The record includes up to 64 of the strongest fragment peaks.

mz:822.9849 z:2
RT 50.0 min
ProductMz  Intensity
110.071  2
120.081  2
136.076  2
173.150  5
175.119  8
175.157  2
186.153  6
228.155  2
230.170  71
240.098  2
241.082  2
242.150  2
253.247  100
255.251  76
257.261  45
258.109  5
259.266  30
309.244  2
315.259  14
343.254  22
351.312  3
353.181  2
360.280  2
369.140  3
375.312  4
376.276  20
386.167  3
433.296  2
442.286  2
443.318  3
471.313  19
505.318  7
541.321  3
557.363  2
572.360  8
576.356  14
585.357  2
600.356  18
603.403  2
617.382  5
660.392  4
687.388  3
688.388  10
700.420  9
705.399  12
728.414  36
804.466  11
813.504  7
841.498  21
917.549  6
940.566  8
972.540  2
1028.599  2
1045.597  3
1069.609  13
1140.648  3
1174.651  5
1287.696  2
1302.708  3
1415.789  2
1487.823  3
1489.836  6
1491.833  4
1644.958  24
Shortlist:
#1 [TMT6plex]-LQEQIVEAEK[TMT6plex]: 99%
Modified residues: a TMT 6/10/11-plex tag on the N-terminus and a TMT 6/10/11-plex tag on K10
Monoisotopic mass: 1643.9500 Da
Precursor mass error: +3.2 ppm
Backbone bonds with an ion: 9 of 9
Species: Pisum sativum
Observed mass: 1643.955 Da
Order taken from the database: none
Fragment matches: tag ion at 230.17; b4 at 728.41; precursor at 1644.96; b1 at 343.25; b5 at 841.50; y1 at 376.28; b2 at 471.31; b3 at 600.36; a1 at 315.26; y3 at 576.36; b7 at 1069.61; y4 at 705.40; y5 at 804.47; a4 at 700.42; b6 at 940.57; a3 at 572.36; a5 at 813.50; y2 at 505.32; y6 at 917.55; y8 at 1174.65; a2 at 443.32; int. QEQ at 386.17; b8 at 1140.65; y4-H2O at 687.39; y9 at 1302.71

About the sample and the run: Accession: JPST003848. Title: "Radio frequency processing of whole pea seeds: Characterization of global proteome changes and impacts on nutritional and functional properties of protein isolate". The origin of the sample is Lathyrus oleraceus subsp. oleraceus. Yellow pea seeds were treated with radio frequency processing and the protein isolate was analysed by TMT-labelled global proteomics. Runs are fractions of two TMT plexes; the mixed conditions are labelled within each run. Experimental condition: material: seed protein isolate. Digestion protease: trypsin. MS used: Q Exactive.